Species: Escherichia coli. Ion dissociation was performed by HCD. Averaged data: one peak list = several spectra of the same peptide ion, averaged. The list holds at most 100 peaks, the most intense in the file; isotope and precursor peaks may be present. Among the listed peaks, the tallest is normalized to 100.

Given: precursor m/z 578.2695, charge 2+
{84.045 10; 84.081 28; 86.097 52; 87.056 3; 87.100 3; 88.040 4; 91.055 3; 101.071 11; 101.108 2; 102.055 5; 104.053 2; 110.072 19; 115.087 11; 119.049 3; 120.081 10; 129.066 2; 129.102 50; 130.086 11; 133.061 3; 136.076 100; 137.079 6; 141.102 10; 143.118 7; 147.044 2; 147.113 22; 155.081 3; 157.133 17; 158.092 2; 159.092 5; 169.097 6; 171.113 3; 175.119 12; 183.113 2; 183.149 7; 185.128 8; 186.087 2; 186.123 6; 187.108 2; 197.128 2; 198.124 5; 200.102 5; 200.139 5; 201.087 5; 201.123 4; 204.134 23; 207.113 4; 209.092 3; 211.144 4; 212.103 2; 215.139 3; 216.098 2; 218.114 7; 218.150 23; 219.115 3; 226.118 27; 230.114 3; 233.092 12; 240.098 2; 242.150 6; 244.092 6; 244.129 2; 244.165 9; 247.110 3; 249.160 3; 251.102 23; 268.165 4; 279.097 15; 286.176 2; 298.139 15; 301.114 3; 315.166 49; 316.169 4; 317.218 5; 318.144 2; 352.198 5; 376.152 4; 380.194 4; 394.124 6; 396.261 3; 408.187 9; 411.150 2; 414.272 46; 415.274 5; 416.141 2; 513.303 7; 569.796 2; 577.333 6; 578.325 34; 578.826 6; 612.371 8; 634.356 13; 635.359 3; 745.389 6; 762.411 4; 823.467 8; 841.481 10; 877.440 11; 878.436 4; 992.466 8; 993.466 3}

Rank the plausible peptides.
YDDQGYPLGK
Confidence: very high, 99%
Competing matches: none in contention

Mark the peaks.
- Y immonium, 136.076
- L/I immonium, 86.097
- y1-H2O, 129.102
- y4, 414.272
- K-NH3 immonium, 84.081
- y2, 204.134
- a2, 251.102
- y1, 147.113
- b2, 279.097
- y6, 634.356
- y8, 877.440
- Q immonium, 101.071
- y1-NH3, 130.086
- Q-NH3 immonium, 84.045
- y9, 992.466
- y2-H2O, 186.123
- Y immonium 13C, 137.079
- y7-NH3, 745.389
- b3, 394.124
- y4 13C, 415.274
- y3, 317.218
- D immonium, 88.040
- int PLG, 268.165
- y8 13C, 878.436
- y7, 762.411
- y4-H2O, 396.261
- y6 13C, 635.359
- int DQG, 301.114
- L/I immonium 13C, 87.100
- y9 13C, 993.466
- y2-NH3, 187.108
- int DDQG, 416.141
- K immonium, 101.108
- int GYP, 318.144

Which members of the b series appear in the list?
b2 and b3.

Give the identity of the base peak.
The identity of the m/z 136.076 peak is Y immonium: the immonium ion of tyrosine.